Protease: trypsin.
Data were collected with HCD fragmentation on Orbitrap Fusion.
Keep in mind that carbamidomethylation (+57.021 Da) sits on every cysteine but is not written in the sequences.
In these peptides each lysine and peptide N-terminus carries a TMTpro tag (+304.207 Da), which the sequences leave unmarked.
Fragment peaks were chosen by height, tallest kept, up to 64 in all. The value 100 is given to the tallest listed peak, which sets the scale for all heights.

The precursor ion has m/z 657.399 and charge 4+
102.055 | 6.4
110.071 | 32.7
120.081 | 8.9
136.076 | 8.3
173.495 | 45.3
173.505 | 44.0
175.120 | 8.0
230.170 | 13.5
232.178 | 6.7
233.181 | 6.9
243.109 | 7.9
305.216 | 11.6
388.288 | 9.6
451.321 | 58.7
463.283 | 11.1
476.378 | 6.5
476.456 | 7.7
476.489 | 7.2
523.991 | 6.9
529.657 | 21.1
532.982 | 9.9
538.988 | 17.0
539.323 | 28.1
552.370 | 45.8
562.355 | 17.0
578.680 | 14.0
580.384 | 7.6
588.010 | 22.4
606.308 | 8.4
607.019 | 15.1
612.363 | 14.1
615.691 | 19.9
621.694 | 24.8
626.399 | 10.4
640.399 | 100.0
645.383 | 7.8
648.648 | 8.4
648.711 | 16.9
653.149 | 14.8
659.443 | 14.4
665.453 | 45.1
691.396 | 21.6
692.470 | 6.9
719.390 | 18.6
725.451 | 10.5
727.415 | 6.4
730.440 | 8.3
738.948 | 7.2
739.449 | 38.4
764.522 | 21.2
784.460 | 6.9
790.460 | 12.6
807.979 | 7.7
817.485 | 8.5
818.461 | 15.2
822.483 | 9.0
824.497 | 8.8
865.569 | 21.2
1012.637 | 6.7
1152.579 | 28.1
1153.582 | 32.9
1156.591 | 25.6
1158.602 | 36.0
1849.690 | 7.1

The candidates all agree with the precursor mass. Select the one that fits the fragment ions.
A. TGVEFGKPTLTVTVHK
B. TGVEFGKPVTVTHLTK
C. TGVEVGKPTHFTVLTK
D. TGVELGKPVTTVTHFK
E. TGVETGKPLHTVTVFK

Option C. Totals of matched b and y ions: 4 for A, 6 for B, 16 for C, 4 for D and 4 for E.

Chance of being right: 0.99
What each peak is:
102.055	immonium E
110.071	immonium H
120.081	immonium F
305.216	whole tag
451.321	y1
463.283	b2
538.988	b10+++
539.323	b10+++ iso1
552.370	y2
562.355	b3
588.010	b11+++
621.694	b12+++
640.399	b7++
653.149	precursor-NH3++++
665.453	y3
691.396	b4
730.440	b9-H2O++
739.449	b9++
764.522	y4
790.460	b5
807.979	b10++
865.569	y5
1012.637	y6